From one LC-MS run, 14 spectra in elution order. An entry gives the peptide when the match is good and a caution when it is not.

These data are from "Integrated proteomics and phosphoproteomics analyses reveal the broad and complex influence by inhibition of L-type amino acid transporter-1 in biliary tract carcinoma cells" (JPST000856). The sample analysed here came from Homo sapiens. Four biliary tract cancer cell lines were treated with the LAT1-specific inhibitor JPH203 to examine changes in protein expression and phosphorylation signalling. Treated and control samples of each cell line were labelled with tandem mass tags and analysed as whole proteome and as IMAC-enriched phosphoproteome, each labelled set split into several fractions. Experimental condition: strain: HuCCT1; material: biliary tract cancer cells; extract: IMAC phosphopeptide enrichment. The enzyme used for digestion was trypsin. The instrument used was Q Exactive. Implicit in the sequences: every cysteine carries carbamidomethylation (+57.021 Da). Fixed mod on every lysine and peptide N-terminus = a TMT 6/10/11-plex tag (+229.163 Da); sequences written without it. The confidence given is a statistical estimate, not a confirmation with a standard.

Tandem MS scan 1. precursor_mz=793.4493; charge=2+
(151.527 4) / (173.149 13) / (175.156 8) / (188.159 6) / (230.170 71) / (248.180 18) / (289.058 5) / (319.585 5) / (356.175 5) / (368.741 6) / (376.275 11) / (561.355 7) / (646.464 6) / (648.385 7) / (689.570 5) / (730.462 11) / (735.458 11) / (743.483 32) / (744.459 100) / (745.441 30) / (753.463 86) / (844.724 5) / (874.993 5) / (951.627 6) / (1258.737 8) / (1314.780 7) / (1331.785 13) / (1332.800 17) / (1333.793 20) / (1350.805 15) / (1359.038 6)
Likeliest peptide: SKS(ph)PSGQK
How sure: 0.80
Other candidates: S(ph)KSPSGQK (0.15)
Fragment annotation under the best match: [(230.170, "whole tag"), (376.275, "y1"), (561.355, "y3"), (646.464, "a2"), (648.385, "y4"), (743.483, "b3-98"), (744.459, "prec-98^2"), (745.441, "y5")]

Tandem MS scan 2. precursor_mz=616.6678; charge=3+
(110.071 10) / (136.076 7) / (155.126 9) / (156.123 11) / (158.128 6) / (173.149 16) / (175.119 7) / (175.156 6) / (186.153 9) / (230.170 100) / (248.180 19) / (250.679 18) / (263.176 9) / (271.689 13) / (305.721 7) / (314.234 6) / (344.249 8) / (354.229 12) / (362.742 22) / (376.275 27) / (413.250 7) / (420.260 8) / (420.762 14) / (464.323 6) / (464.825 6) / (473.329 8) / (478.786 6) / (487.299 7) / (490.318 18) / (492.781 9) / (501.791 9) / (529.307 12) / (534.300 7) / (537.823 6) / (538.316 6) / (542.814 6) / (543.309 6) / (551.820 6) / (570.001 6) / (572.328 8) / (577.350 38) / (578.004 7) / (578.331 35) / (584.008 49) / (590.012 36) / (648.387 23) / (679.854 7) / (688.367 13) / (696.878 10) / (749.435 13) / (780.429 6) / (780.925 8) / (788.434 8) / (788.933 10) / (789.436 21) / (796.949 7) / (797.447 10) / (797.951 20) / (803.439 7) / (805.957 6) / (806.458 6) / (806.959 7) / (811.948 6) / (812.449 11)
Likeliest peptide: RRLS(ph)YNTASNK
How sure: 0.98
Other candidates: n/a
Fragment annotation: [(136.076, "imm(Y)"), (230.170, "whole tag"), (263.176, "b2-17^2"), (271.689, "b2^2"), (362.742, "b4-98^2"), (376.275, "y1"), (490.318, "y2"), (551.820, "b7-98^2"), (577.350, "y3"), (584.008, "prec-98^3"), (648.387, "y4"), (749.435, "y5")]

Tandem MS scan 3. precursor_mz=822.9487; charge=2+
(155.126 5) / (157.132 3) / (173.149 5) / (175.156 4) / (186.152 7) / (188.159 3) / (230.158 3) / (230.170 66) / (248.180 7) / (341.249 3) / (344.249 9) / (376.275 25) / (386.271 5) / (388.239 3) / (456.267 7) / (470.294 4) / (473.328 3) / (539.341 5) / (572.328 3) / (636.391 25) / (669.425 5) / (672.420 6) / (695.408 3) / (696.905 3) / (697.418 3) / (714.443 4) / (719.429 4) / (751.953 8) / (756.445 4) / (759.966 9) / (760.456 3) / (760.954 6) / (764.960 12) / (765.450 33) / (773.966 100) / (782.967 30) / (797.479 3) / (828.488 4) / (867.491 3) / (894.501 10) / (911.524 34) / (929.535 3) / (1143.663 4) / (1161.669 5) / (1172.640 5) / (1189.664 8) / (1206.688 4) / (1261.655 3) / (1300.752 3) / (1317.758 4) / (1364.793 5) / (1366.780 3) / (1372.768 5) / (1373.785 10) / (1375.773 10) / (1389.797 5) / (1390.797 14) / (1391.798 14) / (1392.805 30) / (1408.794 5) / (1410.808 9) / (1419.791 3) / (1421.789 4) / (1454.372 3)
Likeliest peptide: GTLGRNT(ph)PYK
How sure: 0.99
Other candidates: n/a
Fragment annotation: [(230.170, "whole tag"), (376.275, "y1"), (388.239, "b2"), (456.267, "b7-98^2"), (473.328, "a3"), (539.341, "y2"), (636.391, "y3"), (697.418, "b5-17"), (714.443, "b5"), (719.429, "y4-98"), (773.966, "prec-98^2"), (828.488, "b6"), (911.524, "b7-98")]

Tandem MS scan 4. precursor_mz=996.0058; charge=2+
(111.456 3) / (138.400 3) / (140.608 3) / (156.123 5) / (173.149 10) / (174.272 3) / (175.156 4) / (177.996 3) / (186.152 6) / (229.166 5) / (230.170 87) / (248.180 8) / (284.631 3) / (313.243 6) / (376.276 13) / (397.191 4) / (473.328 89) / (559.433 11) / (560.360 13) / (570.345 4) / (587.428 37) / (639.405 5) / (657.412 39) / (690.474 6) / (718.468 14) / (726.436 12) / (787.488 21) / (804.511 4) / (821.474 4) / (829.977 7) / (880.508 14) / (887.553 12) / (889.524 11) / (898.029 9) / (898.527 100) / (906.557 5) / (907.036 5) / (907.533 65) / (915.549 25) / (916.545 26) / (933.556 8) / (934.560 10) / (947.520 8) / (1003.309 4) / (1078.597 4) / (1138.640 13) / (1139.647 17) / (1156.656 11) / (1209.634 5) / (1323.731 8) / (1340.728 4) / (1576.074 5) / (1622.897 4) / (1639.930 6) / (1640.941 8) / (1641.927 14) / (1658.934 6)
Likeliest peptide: KMS(ph)QPGS(ph)PSPK
How sure: 0.98
Other candidates: n/a
Fragment annotation: [(230.170, "whole tag"), (376.276, "y1"), (473.328, "y2"), (559.433, "a1"), (560.360, "y3"), (587.428, "b1"), (639.405, "y4-18"), (657.412, "y4"), (690.474, "a2"), (718.468, "b2"), (726.436, "y5-98"), (787.488, "b3-98"), (880.508, "y7-98"), (915.549, "b4-98"), (916.545, "b4-98 M+1")]

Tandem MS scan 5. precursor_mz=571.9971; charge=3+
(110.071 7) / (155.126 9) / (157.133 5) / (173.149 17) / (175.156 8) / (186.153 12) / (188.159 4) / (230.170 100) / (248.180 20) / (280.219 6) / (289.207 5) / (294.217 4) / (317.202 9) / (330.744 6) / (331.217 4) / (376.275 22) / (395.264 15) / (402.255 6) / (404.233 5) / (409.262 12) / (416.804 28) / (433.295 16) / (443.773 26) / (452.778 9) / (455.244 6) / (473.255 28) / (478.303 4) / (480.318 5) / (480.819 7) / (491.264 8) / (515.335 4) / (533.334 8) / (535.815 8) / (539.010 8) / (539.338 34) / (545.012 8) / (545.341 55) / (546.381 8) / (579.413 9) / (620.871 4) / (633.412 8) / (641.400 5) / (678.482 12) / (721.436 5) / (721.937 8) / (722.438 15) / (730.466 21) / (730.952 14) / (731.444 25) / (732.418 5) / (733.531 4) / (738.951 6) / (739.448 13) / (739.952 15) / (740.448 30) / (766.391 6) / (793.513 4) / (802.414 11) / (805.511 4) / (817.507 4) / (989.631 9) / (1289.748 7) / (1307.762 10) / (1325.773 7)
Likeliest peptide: KTES(ph)PSLGK
How sure: 0.99
Other candidates: n/a
Fragment annotation: [(230.170, "whole tag"), (294.217, "b1^2"), (376.275, "y1"), (409.262, "b3^2"), (433.295, "y2"), (443.773, "b4-98^2"), (535.815, "b6-98^2"), (539.338, "prec-98^3"), (546.381, "y3"), (620.871, "b8-98^2"), (633.412, "y4"), (730.466, "y5")]

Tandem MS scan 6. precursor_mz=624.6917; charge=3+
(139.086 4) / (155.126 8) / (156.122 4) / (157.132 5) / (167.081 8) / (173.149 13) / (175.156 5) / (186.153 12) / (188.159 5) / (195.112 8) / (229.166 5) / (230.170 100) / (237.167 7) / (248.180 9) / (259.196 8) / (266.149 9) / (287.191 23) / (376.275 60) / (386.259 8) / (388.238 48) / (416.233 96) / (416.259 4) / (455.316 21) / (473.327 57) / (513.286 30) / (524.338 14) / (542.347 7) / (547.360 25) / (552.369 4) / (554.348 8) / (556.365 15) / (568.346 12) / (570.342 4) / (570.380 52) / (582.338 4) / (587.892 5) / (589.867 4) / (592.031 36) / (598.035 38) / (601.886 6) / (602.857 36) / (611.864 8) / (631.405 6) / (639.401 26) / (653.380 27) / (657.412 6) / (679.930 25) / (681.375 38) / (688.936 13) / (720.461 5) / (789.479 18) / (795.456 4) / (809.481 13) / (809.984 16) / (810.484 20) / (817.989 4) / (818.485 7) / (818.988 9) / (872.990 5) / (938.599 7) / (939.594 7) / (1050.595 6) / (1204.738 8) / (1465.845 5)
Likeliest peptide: GEPPAPKS(ph)PPK
How sure: 0.99
Other candidates: n/a
Fragment annotation: [(195.112, "internal PP"), (230.170, "whole tag"), (237.167, "y2^2"), (259.196, "a1"), (266.149, "internal PPA"), (287.191, "b1"), (376.275, "y1"), (388.238, "a2"), (416.233, "b2"), (455.316, "y2-18"), (473.327, "y2"), (513.286, "b3"), (547.360, "y6-98^2"), (552.369, "y3-18"), (568.346, "b7^2"), (570.380, "y3"), (592.031, "prec-98^3"), (602.857, "b8-98^2"), (631.405, "y8-98^2"), (639.401, "y4-98"), (653.380, "a5"), (679.930, "y9-98^2"), (681.375, "b5"), (720.461, "internal PPAPK")]

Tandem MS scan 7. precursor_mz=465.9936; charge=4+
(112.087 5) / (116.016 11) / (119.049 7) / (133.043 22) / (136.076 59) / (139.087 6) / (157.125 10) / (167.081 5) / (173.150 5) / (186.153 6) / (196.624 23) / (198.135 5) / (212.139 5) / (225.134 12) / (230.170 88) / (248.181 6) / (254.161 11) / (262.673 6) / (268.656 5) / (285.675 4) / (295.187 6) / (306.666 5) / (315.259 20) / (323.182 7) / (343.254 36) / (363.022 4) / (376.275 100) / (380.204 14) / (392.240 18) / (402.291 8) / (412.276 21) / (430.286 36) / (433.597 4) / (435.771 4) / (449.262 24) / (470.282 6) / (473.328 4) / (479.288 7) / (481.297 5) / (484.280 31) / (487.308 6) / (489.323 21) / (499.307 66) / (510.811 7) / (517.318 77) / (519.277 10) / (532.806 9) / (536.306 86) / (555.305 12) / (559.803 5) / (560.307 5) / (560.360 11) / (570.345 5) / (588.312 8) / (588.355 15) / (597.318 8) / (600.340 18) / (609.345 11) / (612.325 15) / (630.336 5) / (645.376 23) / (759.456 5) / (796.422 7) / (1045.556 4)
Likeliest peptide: LSSAGPRS(ph)PYCK
How sure: 0.99
Other candidates: n/a
Fragment annotation: [(112.087, "imm(R-17)"), (133.043, "imm(C(cam))"), (136.076, "imm(Y)"), (230.170, "whole tag"), (254.161, "internal PR"), (268.656, "y2^2"), (315.259, "a1"), (343.254, "b1"), (376.275, "y1"), (402.291, "a2"), (412.276, "b2-18"), (430.286, "b2"), (484.280, "b8-98^2"), (489.323, "a3"), (499.307, "b3-18"), (517.318, "b3"), (519.277, "y2-17"), (532.806, "b9-98^2"), (536.306, "y2"), (559.803, "y7-98^2"), (560.307, "y7-98^2 M+1"), (560.360, "a4"), (570.345, "b4-18"), (588.312, "y8-98^2"), (588.355, "b4"), (645.376, "b5"), (796.422, "y4")]

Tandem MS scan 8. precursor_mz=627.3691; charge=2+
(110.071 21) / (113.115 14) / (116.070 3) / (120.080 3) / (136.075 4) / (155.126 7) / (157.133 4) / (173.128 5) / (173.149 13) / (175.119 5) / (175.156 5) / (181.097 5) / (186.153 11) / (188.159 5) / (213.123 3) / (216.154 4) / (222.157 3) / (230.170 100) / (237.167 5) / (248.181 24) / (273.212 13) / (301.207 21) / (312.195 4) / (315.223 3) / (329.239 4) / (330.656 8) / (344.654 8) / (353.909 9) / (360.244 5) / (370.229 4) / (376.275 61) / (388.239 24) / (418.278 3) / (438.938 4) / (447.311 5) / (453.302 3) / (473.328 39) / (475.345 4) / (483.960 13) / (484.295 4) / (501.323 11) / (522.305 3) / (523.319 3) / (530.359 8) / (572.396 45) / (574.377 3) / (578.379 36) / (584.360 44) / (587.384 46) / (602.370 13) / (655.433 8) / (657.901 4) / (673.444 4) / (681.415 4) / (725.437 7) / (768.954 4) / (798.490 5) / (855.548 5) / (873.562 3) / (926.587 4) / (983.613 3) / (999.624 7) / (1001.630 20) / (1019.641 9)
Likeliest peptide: ASIT(ph)PVK
How sure: 0.70
Other candidates: ASLT(ph)PVK (0.30)
Fragment annotation under the best match: [(230.170, "whole tag"), (273.212, "a1"), (301.207, "b1"), (360.244, "a2"), (370.229, "b2-18"), (376.275, "y1"), (388.239, "b2"), (473.328, "a3"), (475.345, "y2"), (501.323, "b3"), (572.396, "y3"), (578.379, "prec-98^2"), (584.360, "b4-98"), (655.433, "y4-98"), (681.415, "b5-98"), (855.548, "y6-98")]

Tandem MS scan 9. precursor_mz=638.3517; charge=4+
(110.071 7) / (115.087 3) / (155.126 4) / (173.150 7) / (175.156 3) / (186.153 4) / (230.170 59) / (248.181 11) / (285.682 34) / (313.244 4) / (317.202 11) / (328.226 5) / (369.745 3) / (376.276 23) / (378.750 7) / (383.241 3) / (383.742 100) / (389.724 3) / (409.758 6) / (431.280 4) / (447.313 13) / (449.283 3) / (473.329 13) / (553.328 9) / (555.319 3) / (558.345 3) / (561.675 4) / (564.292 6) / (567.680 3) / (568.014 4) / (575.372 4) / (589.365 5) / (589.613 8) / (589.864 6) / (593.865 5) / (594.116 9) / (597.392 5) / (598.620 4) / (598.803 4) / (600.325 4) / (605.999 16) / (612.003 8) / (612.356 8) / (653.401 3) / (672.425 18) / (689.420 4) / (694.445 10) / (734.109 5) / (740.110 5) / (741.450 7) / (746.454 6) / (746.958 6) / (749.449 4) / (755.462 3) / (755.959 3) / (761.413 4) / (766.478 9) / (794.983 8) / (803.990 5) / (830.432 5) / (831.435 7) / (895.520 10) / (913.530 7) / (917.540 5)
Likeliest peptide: SPRIT(ph)PPAAKPGS(ph)PQAK
How sure: 0.99
Other candidates: n/a
Fragment annotation: [(230.170, "whole tag"), (285.682, "b3^2"), (317.202, "b1"), (376.276, "y1"), (383.742, "b5-98^2"), (447.313, "y2"), (553.328, "b3-17"), (558.345, "y3-17"), (575.372, "y3"), (597.392, "internal PAAK"), (672.425, "y4"), (694.445, "internal PPAAK"), (741.450, "y5-98"), (746.454, "y11-98^2"), (746.958, "y11-98^2 M+1"), (766.478, "b5-98"), (794.983, "y12-98^2"), (895.520, "y7-98")]

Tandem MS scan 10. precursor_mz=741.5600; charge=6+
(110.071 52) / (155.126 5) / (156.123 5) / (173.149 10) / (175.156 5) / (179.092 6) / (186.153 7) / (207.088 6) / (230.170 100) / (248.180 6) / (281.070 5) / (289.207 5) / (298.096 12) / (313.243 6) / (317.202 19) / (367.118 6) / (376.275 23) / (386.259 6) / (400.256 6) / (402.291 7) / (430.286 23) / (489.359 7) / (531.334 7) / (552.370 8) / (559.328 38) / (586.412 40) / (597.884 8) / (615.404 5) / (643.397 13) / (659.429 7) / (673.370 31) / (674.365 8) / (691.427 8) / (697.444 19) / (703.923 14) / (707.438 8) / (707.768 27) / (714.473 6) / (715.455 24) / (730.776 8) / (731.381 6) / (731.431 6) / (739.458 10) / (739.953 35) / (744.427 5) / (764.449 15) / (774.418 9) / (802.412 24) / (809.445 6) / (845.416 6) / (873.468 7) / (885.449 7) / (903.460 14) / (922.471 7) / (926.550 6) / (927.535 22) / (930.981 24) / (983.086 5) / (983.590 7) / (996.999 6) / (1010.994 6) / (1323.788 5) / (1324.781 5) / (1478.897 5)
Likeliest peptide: SLENETLNKEEDCHS(ph)PTSKPPKPDQPLK
How sure: 0.75
Other candidates: SLENETLNKEEDCHSPTS(ph)KPPKPDQPLK (0.15); SLENETLNKEEDCHSPT(ph)SKPPKPDQPLK (0.10)
Fragment annotation under the best match: [(110.071, "imm(H)"), (230.170, "whole tag"), (289.207, "a1"), (298.096, "internal CH"), (317.202, "b1"), (376.275, "y1"), (402.291, "a2"), (430.286, "b2"), (489.359, "y2"), (531.334, "a3"), (552.370, "internal KPP"), (559.328, "b3"), (586.412, "y3"), (643.397, "internal PTSK"), (673.370, "b4"), (697.444, "y4-17"), (707.438, "y13^3"), (714.473, "y4"), (731.381, "internal KEED"), (739.458, "y9^2"), (744.427, "b9^2"), (764.449, "internal PPKPD"), (774.418, "a5"), (802.412, "b5"), (873.468, "b11^2"), (885.449, "b6-18"), (903.460, "b6"), (922.471, "b12-17^2"), (926.550, "y6"), (930.981, "b12^2"), (1010.994, "b13^2")]

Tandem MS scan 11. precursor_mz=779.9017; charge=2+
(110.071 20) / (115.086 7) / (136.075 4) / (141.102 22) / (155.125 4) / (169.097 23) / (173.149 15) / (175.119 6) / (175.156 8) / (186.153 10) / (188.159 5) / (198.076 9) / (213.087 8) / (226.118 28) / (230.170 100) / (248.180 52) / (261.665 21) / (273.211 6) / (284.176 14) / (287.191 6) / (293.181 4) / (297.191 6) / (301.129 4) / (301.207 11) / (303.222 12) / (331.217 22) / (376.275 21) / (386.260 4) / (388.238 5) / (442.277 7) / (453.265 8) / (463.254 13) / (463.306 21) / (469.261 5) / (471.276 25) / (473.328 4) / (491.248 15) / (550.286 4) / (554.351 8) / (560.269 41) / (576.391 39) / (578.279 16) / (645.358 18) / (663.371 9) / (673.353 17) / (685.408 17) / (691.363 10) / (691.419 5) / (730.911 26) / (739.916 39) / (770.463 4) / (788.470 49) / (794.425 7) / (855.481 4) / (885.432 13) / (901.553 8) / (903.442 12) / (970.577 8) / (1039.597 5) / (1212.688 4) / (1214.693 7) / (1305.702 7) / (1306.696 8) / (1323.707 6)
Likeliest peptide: TCS(ph)LPDLSK
How sure: 0.99
Other candidates: n/a
Fragment annotation: [(230.170, "whole tag"), (303.222, "a1"), (331.217, "b1"), (376.275, "y1"), (442.277, "y6-18^2"), (463.254, "a2"), (463.306, "y2"), (491.248, "b2"), (560.269, "b3-98"), (576.391, "y3"), (673.353, "b4-98"), (691.419, "y4"), (730.911, "prec-98^2"), (770.463, "y5-18"), (788.470, "y5"), (885.432, "b6-98"), (901.553, "y6"), (970.577, "y7-98")]

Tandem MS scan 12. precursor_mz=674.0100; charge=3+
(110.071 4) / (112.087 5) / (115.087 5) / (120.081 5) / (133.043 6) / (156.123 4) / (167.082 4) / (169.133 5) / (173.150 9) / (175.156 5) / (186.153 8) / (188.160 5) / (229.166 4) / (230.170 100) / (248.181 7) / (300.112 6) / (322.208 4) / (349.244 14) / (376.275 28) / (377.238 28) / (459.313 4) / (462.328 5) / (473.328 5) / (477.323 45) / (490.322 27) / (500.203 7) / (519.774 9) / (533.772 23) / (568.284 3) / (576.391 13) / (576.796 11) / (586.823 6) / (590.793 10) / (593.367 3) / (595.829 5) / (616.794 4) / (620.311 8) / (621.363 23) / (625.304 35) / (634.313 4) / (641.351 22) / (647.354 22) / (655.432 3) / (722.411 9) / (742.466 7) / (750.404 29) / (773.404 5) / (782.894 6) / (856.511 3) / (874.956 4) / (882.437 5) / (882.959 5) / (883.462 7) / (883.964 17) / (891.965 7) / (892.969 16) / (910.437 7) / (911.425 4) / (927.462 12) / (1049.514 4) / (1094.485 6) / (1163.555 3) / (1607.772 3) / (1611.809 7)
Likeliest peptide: FLMECRNS(ph)PVTK
How sure: 0.99
Other candidates: n/a
Fragment annotation: [(112.087, "imm(R-17)"), (120.081, "imm(F)"), (133.043, "imm(C(cam))"), (230.170, "whole tag"), (349.244, "a1"), (376.275, "y1"), (377.238, "b1"), (459.313, "y2-18"), (462.328, "a2"), (477.323, "y2"), (490.322, "b2"), (533.772, "b6^2"), (576.391, "y3"), (586.823, "y8-98^2"), (590.793, "b7^2"), (593.367, "a3"), (621.363, "b3"), (625.304, "b8-98^2"), (641.351, "prec-98^3"), (655.432, "y4-18"), (722.411, "a4"), (742.466, "y5-98"), (750.404, "b4"), (773.404, "y11-98^2"), (856.511, "y6-98"), (882.437, "a5"), (910.437, "b5"), (1049.514, "b6-17"), (1163.555, "b7-17")]

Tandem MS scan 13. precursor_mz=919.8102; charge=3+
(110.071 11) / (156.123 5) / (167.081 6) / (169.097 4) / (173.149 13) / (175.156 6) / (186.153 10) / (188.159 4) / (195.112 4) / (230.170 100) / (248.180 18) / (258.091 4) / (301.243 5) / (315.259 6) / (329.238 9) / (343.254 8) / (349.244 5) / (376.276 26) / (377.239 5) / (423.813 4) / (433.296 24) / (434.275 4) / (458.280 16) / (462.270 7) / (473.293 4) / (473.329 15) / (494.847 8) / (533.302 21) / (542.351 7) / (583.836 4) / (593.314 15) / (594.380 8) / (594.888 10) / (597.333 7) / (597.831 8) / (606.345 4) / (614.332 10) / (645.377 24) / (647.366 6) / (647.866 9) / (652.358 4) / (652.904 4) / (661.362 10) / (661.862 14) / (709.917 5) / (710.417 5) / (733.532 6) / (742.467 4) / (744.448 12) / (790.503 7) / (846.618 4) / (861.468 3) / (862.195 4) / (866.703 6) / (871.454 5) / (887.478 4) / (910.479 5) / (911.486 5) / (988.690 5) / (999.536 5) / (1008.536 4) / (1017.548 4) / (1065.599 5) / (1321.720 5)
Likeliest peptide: LDSS(ph)PSVSSTLAAKDDPDGK
How sure: 0.60
Other candidates: LDS(ph)SPSVSSTLAAKDDPDGK (0.10); LDSSPS(ph)VSSTLAAKDDPDGK (0.05); something unlisted (0.25)
Fragment annotation under the best match: [(230.170, "whole tag"), (315.259, "a1"), (343.254, "b1"), (376.276, "y1"), (433.296, "y2"), (458.280, "b2"), (614.332, "b4-98"), (645.377, "y4")]

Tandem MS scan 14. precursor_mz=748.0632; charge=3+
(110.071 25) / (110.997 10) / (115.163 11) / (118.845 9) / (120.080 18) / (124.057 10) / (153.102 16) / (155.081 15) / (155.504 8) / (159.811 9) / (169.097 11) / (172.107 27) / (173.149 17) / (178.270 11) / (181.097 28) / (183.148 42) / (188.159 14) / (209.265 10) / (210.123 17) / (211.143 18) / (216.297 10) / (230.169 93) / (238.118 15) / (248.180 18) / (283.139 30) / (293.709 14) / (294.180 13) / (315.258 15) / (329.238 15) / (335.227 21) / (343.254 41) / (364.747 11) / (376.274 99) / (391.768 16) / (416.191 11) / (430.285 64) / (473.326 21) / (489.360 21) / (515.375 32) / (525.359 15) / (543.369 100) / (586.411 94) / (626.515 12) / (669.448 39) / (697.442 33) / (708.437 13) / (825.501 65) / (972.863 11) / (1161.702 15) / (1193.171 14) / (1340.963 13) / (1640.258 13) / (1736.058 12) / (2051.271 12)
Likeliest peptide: ISLPGQMAGT(ph)PIT(ph)PLK
How sure: 0.99
Other candidates: n/a
Fragment annotation: [(155.081, "internal PG"), (183.148, "internal LP-28"), (211.143, "internal LP"), (230.169, "whole tag"), (283.139, "internal PGQ"), (293.709, "y3^2"), (315.258, "a1"), (335.227, "y4-98^2"), (343.254, "b1"), (376.274, "y1"), (391.768, "y5-98^2"), (430.285, "b2"), (489.360, "y2"), (515.375, "a3"), (525.359, "b3-18"), (543.369, "b3"), (586.411, "y3"), (669.448, "y4-98"), (697.442, "b5"), (825.501, "b6")]